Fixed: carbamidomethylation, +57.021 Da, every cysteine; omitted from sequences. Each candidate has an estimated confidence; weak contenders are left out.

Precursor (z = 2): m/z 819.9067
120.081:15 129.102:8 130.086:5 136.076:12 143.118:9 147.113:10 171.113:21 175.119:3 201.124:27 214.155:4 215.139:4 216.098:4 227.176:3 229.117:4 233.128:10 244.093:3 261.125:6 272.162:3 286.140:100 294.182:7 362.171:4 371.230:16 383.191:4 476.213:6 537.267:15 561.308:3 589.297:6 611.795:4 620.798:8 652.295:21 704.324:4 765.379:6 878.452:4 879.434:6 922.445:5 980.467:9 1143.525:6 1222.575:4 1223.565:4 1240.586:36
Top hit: VADIPYTNIN[Deamidated]NEFK
Confidence: near certain, 98%
Modifications: deamidation on N10
Elemental formula: C74H111N17O25
Calculated monoisotopic mass: 1637.7937 Da
Precursor mass error: +3.1 ppm
Bonds covered: 10 of 13
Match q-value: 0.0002
Source protein: GST N-terminal domain-containing protein (faxc-1, Q9NA74)
Precursor neutral mass: 1637.799 Da
Order not shown by the fragments: V1-A2, T7-N8, N11-E12
Fragment ions:
y1 147.113
y2 294.182
y4 537.267
y5 652.295
y6 765.379
y8 980.467
y9 1143.525
y10 1240.586
y10++ 620.798
b2 171.113
b3 286.140
y1-H2O 129.102
y1-NH3 130.086
y10-H2O 1222.575
y10-NH3 1223.565
y10-H2O++ 611.795
a2 143.118
DI-CO internal 201.124
TN internal 216.098
DI internal 229.117
PY-CO internal 233.128
NE internal 244.093
PY internal 261.125
PYT internal 362.171
PYTN internal 476.213
PYTNI internal 589.297
PYTNIN[Deamidated] internal 704.324
Imm-F 120.081
Imm-Y 136.076

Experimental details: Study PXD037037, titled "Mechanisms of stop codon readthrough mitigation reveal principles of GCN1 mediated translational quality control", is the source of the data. The study covers Caenorhabditis elegans and Homo sapiens. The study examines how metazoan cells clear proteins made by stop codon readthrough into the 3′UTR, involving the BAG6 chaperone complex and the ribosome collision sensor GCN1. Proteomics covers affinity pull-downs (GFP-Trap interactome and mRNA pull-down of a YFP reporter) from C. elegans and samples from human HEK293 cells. Proteolysis was carried out with trypsin. The peptide ions were fragmented by HCD; the mass spectrometer was Q Exactive HF.